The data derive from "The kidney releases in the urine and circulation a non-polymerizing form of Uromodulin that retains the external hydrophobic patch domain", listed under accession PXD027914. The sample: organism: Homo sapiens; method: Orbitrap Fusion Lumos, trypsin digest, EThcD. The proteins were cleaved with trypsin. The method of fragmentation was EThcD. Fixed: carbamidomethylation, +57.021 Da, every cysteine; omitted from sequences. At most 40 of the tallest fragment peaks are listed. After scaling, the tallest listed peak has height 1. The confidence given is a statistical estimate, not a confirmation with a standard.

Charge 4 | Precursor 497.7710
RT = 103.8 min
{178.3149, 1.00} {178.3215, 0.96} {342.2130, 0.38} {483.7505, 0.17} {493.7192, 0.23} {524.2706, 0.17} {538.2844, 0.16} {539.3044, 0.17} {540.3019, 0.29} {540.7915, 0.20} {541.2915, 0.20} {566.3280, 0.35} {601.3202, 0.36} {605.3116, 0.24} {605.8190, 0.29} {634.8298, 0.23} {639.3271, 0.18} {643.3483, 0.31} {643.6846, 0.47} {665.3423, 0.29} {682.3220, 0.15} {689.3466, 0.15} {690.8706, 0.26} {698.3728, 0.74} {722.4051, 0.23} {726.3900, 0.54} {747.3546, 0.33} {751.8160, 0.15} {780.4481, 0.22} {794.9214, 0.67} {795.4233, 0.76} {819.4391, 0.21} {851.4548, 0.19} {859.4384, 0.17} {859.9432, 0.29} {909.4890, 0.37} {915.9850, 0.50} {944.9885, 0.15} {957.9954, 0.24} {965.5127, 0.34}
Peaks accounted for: 538.28 z4+ | 539.30 c4+ | 540.30 c10++ | 540.79 z10++ | 541.29 z10++ isotope | 605.31 z11++ | 605.82 c11++ | 690.87 c13++ | 698.37 y13++ | 722.41 z6+ | 726.39 c14++ | 780.45 c7+ | 794.92 c15++ | 795.42 c15++ isotope | 859.44 c16++ | 859.94 c16++ isotope | 909.49 c8+ | 915.99 c17++
Match: DRLHALGEVAMGLAHEIR
How sure: 90%
Molecular formula: C85H142N28O25S; Mass error: +6.4 ppm; Bond coverage: 12 of 17; Precursor neutral mass: 1987.055 Da